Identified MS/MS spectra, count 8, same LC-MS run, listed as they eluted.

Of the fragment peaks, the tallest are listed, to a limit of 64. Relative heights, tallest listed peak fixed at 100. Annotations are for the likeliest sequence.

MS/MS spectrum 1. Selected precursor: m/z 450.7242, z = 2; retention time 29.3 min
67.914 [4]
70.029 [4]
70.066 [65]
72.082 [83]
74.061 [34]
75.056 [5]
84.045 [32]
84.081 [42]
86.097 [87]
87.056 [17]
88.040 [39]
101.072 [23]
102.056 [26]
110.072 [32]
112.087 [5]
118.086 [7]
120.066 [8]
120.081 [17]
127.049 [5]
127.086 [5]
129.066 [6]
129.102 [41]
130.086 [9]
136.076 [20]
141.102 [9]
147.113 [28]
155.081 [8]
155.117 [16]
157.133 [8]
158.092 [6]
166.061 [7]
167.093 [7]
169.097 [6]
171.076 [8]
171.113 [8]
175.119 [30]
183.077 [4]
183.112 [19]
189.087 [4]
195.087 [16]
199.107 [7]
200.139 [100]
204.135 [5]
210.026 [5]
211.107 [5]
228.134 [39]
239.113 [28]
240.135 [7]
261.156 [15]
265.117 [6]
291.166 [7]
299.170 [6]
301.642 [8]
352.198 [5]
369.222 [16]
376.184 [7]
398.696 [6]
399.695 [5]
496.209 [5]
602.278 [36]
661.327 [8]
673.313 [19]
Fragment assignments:
y1+ +K 147.113
y2+ +G 204.135
y3+ +G 261.156
y4+ +D 376.184
y6+ +PE 602.278
y6++ 301.642
y7+ +A 673.313
b2+ +NL 228.134
b3+ +A 299.170
y1-H2O+ 129.102
y1-NH3+ 130.086
b2-NH3+ 211.107
a1+ 87.056
a2+ 200.139
immonium P 70.066
immonium E-H2O 84.045
immonium K-NH3 84.081
immonium L/I 86.097
immonium D 88.040
immonium E 102.056
Candidate peptides: {"NLAPEDGGK": "99%"}
PTMs: none
Theoretical neutral mass: 899.4349 Da
Matched intensity: 55%
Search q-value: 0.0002

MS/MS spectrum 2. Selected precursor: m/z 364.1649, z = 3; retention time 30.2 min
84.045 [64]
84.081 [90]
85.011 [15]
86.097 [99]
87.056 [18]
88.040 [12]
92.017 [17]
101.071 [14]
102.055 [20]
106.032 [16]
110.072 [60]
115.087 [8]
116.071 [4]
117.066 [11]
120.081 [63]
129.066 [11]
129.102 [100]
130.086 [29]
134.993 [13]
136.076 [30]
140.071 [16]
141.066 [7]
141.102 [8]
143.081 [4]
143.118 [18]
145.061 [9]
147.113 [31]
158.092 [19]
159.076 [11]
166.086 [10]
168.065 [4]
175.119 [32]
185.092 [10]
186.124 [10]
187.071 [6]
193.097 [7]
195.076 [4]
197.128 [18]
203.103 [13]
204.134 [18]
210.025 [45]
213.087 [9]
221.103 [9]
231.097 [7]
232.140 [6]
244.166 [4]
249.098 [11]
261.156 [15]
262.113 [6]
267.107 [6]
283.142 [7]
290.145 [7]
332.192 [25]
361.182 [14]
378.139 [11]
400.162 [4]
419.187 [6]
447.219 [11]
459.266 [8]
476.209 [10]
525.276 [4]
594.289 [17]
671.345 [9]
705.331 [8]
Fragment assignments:
y1+ +K 147.113
y2+ +G 204.134
y3+ +G 261.156
y4+ +A 332.192
y5+ +D 447.219
y6+ +F 594.289
b2+ +TE 231.097
y1-H2O+ 129.102
y1-NH3+ 130.086
y2-H2O+ 186.124
b2-H2O+ 213.087
a2+ 203.103
internal HFD 400.162
immonium E-H2O 84.045
immonium K-NH3 84.081
immonium D 88.040
immonium E 102.055
immonium H 110.072
immonium F 120.081
Candidate peptides: {"TEEHFDAGGK": "99%"}
PTMs: none
Theoretical neutral mass: 1089.4727 Da
Matched intensity: 50%
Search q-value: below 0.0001

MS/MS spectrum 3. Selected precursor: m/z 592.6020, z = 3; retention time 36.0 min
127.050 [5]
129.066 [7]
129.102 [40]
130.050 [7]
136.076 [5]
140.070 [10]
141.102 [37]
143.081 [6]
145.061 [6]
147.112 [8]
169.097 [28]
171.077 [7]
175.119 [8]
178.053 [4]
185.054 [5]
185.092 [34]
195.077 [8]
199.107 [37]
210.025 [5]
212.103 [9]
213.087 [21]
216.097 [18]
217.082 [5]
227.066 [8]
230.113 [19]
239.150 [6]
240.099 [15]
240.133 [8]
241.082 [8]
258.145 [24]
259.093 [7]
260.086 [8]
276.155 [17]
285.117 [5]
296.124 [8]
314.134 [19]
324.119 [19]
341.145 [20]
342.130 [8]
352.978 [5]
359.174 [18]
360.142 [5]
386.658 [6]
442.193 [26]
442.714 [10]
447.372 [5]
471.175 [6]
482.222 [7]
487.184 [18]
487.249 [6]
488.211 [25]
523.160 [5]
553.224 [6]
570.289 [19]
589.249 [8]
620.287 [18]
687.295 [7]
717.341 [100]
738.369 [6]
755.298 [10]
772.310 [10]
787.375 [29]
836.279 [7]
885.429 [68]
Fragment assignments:
y2+ +KE 276.155
y5+ +SEQ 620.287
y6+ +P 717.341
y6++ 359.174
y8+ +PA 885.429
b2+ +QT 230.113
b5+ +EET 589.249
y1-H2O+ 130.050
y2-H2O+ 258.145
b2-H2O+ 212.103
b2-NH3+ 213.087
b3-H2O+ 341.145
b3-NH3+ 342.130
b4-NH3+ 471.175
b7-H2O+ 772.310
internal PSE-H2O 296.124
internal PSE 314.134
internal TEE 360.142
internal PSEQ 442.193
internal PAPSE 482.222
internal PSEQK 570.289
Candidate peptides: {"QTEETNSTPAPSEQKE": "90%"}
PTMs: none
Theoretical neutral mass: 1774.7857 Da
Matched intensity: 46%
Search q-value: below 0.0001

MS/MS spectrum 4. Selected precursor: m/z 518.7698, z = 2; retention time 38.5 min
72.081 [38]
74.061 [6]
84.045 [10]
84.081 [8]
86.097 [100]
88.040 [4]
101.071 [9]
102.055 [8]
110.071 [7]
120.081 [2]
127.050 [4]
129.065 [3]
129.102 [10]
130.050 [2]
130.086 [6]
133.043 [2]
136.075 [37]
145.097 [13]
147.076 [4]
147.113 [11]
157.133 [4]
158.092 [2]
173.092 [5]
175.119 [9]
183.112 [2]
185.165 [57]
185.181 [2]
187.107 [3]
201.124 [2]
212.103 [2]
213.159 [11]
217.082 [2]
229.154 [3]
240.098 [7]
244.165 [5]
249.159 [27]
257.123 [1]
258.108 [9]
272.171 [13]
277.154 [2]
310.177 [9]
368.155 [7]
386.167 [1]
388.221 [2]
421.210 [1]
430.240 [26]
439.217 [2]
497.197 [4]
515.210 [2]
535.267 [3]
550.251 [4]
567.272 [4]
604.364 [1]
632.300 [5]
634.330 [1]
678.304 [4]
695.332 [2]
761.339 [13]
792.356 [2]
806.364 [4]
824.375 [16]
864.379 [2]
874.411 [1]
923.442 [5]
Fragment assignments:
y1+ +K 147.113
y2+ +Y 310.177
y3+ +E 439.217
y4+ +Q 567.272
y5+ +Q 695.332
y6+ +E 824.375
y7+ +V 923.442
b2+ +LV 213.159
y1-H2O+ 129.102
y1-NH3+ 130.086
y3-H2O+ 421.210
y4-NH3+ 550.251
y5-NH3+ 678.304
y6-H2O+ 806.364
a2+ 185.165
internal EQ-H2O 240.098
internal QQ 257.123
internal EQ 258.108
internal EQQ-H2O 368.155
internal EQQ 386.167
internal EQQE 515.210
immonium V 72.081
immonium E-H2O 84.045
immonium K-NH3 84.081
immonium L/I 86.097
immonium Q 101.071
immonium E 102.055
immonium Y 136.075
Candidate peptides: {"LVEQQEYK": "99%"}
PTMs: none
Theoretical neutral mass: 1035.5237 Da
Matched intensity: 67%
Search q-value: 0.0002

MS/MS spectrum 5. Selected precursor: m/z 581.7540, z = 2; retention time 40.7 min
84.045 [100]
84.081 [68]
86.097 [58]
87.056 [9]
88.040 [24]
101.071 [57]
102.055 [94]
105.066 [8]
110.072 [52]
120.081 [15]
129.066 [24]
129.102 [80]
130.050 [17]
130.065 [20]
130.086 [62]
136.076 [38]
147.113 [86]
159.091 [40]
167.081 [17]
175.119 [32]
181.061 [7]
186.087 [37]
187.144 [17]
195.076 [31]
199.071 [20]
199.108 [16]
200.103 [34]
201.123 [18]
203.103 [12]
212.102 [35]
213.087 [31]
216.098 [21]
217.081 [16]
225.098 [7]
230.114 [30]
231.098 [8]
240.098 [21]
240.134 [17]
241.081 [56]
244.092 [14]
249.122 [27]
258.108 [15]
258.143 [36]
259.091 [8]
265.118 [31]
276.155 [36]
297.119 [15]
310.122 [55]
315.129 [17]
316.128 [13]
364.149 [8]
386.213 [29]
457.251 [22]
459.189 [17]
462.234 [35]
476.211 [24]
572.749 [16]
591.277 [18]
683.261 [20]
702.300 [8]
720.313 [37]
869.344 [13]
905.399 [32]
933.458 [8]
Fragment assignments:
y1+ +K 147.113
y2+ +E 276.155
y3+ +W 462.234
y4+ +E 591.277
y5+ +E 720.313
y7+ +GQ 905.399
b2+ +QE 258.108
b3+ +G 315.129
y1-H2O+ 129.102
y1-NH3+ 130.086
y2-H2O+ 258.143
b2-H2O+ 240.098
b2-NH3+ 241.081
b3-H2O+ 297.119
b6-H2O+ 683.261
b7-H2O+ 869.344
a1+ 101.071
a2+ 230.114
p-H2O++ 572.749
immonium E-H2O 84.045
immonium K-NH3 84.081
immonium E 102.055
immonium W 159.091
Candidate peptides: {"QEGQEEWEK": "99%"}
PTMs: none
Theoretical neutral mass: 1161.4938 Da
Matched intensity: 52%
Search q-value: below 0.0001

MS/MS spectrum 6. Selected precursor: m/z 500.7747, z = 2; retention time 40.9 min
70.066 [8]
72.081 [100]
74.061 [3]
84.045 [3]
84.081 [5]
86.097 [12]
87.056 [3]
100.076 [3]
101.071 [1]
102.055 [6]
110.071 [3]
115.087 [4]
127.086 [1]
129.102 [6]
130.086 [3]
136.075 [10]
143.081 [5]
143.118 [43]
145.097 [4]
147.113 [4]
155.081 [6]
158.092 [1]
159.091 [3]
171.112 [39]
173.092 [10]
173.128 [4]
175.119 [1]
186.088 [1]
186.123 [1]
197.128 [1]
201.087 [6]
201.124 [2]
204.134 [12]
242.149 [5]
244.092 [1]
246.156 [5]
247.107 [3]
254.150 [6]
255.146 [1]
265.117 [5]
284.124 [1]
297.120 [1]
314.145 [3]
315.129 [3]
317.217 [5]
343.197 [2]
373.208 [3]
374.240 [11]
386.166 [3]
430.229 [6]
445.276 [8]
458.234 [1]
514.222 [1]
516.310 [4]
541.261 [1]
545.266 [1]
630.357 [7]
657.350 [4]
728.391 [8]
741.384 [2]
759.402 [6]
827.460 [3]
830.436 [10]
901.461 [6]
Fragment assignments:
y1+ +K 147.113
y2+ +G 204.134
y3+ +I 317.217
y4+ +G 374.240
y5+ +A 445.276
y6+ +A 516.310
y7+ +N 630.357
y8+ +E 759.402
y9+ +A 830.436
b2+ +VA 171.112
b3+ +A 242.149
y1-H2O+ 129.102
y1-NH3+ 130.086
y2-H2O+ 186.123
y8-H2O+ 741.384
a2+ 143.118
internal AA-CO 115.087
internal AA 143.081
internal NA-CO 158.092
internal AE-CO 173.092
internal NA 186.088
internal AE 201.087
internal EN 244.092
internal AEN-H2O 297.120
internal NAAG 314.145
internal AEN 315.129
internal AAEN 386.166
immonium V 72.081
immonium E-H2O 84.045
immonium K-NH3 84.081
immonium L/I 86.097
immonium N 87.056
immonium E 102.055
Candidate peptides: {"VAAENAAGIGK": "99%"}
PTMs: none
Theoretical neutral mass: 999.5349 Da
Matched intensity: 75%
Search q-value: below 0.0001

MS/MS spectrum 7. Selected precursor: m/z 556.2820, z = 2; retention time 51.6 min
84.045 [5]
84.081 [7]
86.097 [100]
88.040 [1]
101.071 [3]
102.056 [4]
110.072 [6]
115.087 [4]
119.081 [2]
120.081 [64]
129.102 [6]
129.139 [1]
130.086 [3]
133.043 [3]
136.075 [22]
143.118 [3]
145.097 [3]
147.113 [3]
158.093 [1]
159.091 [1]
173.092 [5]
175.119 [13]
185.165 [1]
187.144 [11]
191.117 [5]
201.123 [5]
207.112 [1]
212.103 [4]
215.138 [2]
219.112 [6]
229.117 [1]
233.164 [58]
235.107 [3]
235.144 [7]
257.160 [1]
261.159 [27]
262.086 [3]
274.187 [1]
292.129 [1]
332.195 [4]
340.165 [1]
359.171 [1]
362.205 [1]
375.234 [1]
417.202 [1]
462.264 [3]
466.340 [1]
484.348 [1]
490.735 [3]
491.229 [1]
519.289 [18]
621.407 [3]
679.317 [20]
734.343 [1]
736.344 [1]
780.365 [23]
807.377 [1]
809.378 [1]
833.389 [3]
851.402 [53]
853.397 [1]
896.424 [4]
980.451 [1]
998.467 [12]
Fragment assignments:
y1+ +R 175.119
y2+ +V 274.187
y3+ +T 375.234
y4+ +S 462.264
y5+ +G 519.289
y6+ +C[Carbamidomethyl] 679.317
y6++ 340.165
y7+ +T 780.365
y8+ +A 851.402
y9+ +F 998.467
b2+ +IF 261.159
b3+ +A 332.195
y1-NH3+ 158.093
y2-NH3+ 257.160
y8-H2O+ 833.389
y8-H2O++ 417.202
y9-H2O+ 980.451
y9-H2O++ 490.735
y9-NH3++ 491.229
a2+ 233.164
internal AT-CO 145.097
internal AT 173.092
internal FA-CO 191.117
internal TV 201.123
internal FA 219.112
internal TC[Carbamidomethyl] 262.086
immonium L/I 86.097
immonium F 120.081
immonium C(cam) 133.043
Candidate peptides: {"IFATC[Carbamidomethyl]GSTVR": "99%"}
PTMs: carbamidomethylation on C5
Theoretical neutral mass: 1110.5492 Da
Matched intensity: 78%
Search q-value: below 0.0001

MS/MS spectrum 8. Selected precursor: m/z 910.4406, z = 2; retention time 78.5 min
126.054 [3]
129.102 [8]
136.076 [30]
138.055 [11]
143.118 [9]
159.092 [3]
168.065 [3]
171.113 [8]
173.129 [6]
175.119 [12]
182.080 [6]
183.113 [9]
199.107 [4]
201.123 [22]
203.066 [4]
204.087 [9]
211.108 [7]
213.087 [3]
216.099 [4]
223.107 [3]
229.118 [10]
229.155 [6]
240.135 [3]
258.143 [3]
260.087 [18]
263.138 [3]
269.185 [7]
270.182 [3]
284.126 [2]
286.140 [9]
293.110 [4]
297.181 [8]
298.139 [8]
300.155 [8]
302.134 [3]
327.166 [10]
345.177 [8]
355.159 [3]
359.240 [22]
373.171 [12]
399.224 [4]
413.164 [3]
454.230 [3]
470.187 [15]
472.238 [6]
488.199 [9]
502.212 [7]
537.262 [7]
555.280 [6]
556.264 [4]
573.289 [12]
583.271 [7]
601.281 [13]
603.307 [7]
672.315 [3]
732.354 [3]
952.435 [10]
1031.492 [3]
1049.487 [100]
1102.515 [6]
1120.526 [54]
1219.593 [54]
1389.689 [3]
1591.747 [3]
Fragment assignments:
y1+ +R 175.119
y3+ +AL 359.240
y5+ +ED 603.307
y6+ +E 732.354
y8+ +GY 952.435
y9+ +P 1049.487
y10+ +A 1120.526
y11+ +V 1219.593
y13+ +GI 1389.689
y15+ +SD 1591.747
b2+ +EV 229.118
b5+ +SDG 488.199
b6+ +I 601.281
y10-H2O+ 1102.515
b2-H2O+ 211.108
b3-H2O+ 298.139
b4-H2O+ 413.164
b5-H2O+ 470.187
b6-H2O+ 583.271
a2+ 201.123
a6+ 573.289
internal GI-CO 143.118
internal GI 171.113
internal SD 203.066
internal SDG 260.087
internal GIV 270.182
internal VSD-H2O 284.126
internal DGI 286.140
internal YE 293.110
internal DAL 300.155
internal VSD 302.134
internal SDGI 373.171
immonium Y 136.076
Candidate peptides: {"EVSDGIVAPGYEEDALR": "99%"}
PTMs: none
Theoretical neutral mass: 1818.8636 Da
Matched intensity: 75%
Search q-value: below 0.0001

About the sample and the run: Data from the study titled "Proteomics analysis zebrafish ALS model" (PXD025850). Sample source (organism): Danio rerio. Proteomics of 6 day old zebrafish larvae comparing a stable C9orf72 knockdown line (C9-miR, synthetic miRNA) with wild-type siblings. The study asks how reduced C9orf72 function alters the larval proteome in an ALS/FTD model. Conditions of this sample: material: whole larvae; time: 6 days post fertilization. Digestion protease: trypsin. Measured on Q Exactive.